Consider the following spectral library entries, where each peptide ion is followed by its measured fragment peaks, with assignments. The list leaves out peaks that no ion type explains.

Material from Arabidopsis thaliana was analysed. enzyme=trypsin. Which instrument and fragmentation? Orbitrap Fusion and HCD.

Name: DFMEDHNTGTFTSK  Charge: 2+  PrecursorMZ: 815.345
104.052(16) = imm M,110.071(16) = imm H,120.080(41) = imm F,129.102(36) = y1-H2O+,130.086(20) = y1-NH3+,147.112(33) = y1+
216.134(17) = y2-H2O+,234.144(73) = y2+,235.107(100) = a2+,261.090(11) = int ME,263.102(82) = b2+,335.192(51) = y3+
376.118(16) = int MED,394.143(18) = b3+,482.260(24) = y4+,496.743(24) = y9++,554.257(21) = y10++,609.772(16) = y11-H2O++
618.778(13) = y11++,640.328(23) = y6+,684.298(47) = y12++,741.375(33) = y7+,747.275(20) = a6+,757.831(31) = y13++
775.272(28) = b6+,806.339(38) = parent-H2O++,855.419(50) = y8+,889.313(26) = b7+,990.361(18) = b8+,992.476(42) = y9+
1047.381(15) = b9+,1107.504(40) = y10+,1130.417(34) = b10-H2O+,1148.429(23) = b10+,1218.535(11) = y11-H2O+,1236.545(31) = y11+
1277.484(14) = b11-H2O+,1295.499(13) = b11+,1367.582(15) = y12+,1378.536(10) = b12-H2O+
Reliability: 99%

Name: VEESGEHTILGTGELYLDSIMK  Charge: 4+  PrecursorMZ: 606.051
129.102(9) = y1-H2O+,136.075(100) = imm Y,147.112(11) = y1+,159.076(12) = int GT,187.071(19) = int GE,201.123(36) = a2+
229.118(36) = b2+,249.160(23) = int LY-CO,277.155(11) = int LY,278.153(24) = y2+,298.140(17) = int LDS-H2O,316.151(13) = int LDS
478.271(20) = y4+,593.297(58) = y5+,646.807(13) = b13-H2O++,706.381(84) = y6+,711.336(8) = b14-H2O++,869.442(65) = y7+
964.445(13) = b9-H2O+,1095.530(27) = b10+,1152.544(11) = b11+,1439.677(14) = b14+
Reliability: 98%

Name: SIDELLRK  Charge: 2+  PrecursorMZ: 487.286
84.081(3) = imm K-NH3,86.096(17) = imm L/I,129.102(3) = y1-H2O+,147.113(3) = y1+,173.128(100) = a2+,201.124(15) = b2+
245.077(4) = int DE,303.212(4) = y2+,316.150(4) = b3+,358.158(3) = int IDE,387.229(6) = y6++,416.298(7) = y3+
443.773(3) = y7++,529.382(10) = y4+,640.416(3) = y5-H2O+,658.424(19) = y5+,756.426(4) = y6-NH3+,773.449(70) = y6+
Reliability: 99%

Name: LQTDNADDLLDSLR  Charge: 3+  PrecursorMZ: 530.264
158.094(8) = y1-NH3+,175.120(16) = y1+,242.149(19) = b2+,375.236(34) = y3+,490.263(100) = y4+,572.270(10) = b5+
603.346(70) = y5+,831.460(10) = y7+,873.369(16) = b8+,946.485(12) = y8+
Reliability: 99%